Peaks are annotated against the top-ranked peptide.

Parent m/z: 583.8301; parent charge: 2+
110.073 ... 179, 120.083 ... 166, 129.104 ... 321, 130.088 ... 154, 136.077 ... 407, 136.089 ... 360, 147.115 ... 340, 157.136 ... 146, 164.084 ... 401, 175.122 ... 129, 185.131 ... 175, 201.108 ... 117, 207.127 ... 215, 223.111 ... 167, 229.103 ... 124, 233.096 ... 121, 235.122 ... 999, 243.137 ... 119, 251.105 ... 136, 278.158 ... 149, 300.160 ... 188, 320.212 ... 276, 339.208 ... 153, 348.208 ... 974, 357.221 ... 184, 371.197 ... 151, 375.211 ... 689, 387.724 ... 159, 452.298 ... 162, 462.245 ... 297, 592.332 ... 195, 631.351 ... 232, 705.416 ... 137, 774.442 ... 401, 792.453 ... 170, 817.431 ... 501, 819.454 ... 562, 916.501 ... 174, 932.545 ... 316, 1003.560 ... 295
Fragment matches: 147.115 -> y1 +K; 278.158 -> y2 +M; 375.211 -> y3 +P; 462.245 -> y4 +S; 819.454 -> y7 +PFL; 932.545 -> y8 +L; 164.084 -> b1 +[+26.0157]-H; 235.122 -> b2 +A; 348.208 -> b3 +L; 592.332 -> b5 +PF; 705.416 -> b6 +L; 792.453 -> b7 +S; 129.104 -> y1-H2O; 130.088 -> y1-NH3; 774.442 -> b7-H2O; 387.724 -> b7-H2O²⁺; 136.089 -> a1; 207.127 -> a2; 320.212 -> a3; 157.136 -> internal AL-CO; 185.131 -> internal AL; 201.108 -> internal PM-CO; 229.103 -> internal PM; 110.073 -> imm(H); 120.083 -> imm(F)
Assignment: [+26.0157]-HALPFLSPMK
Confidence: 85%
Other contenders: something unlisted, 15%
Modifications: an acetaldehyde adduct on the N-terminus | Monoisotopic mass: 1165.6318 Da | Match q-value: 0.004

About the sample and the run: Peptides were produced with trypsin as the protease. Run on Q Exactive HF-X, fragmented with HCD.